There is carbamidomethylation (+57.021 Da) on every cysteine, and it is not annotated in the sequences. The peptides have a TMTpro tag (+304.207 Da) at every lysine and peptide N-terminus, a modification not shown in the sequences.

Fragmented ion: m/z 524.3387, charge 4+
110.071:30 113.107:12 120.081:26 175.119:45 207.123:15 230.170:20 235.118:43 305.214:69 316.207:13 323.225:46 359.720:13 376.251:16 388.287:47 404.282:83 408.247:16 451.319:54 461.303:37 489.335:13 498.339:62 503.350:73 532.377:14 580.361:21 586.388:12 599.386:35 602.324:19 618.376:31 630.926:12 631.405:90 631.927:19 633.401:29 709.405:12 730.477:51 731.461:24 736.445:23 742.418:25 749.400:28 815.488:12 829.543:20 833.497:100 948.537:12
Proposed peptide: VVQVVKPHTPLIR (confidence 0.99)
Modified residues: only the fixed ones; Chemical formula: C85[13C]14H170N22[15N]4O22; Error: -3.7 ppm; Matched intensity: 62%; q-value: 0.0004; Protein match: Alpha-ketoglutarate dehydrogenase component 4 (KGD4, P82909); Protein positions: 12-24; Species: Homo sapiens; Precursor neutral mass: 2093.326 Da; Residues the ladder does not order: P10-I12
Identified fragments:
- y7, 833.497
- b3, 631.405
- b1, 404.282
- b2, 503.350
- intact tag, 305.214
- y4, 498.339
- b4, 730.477
- y1, 175.119
- int. PH, 235.118
- y5, 599.386
- immonium H, 110.071
- y8²⁺, 633.401
- y6, 736.445
- b5, 829.543
- y7-H2O²⁺, 408.247
- int. PH-CO, 207.123
- int. VK, 532.377
- y6-H2O²⁺, 359.720
- y7-H2O, 815.488

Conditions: organism=Homo sapiens. The proteins were cleaved with trypsin. Instrument: Orbitrap Exploris 480; fragmentation: HCD.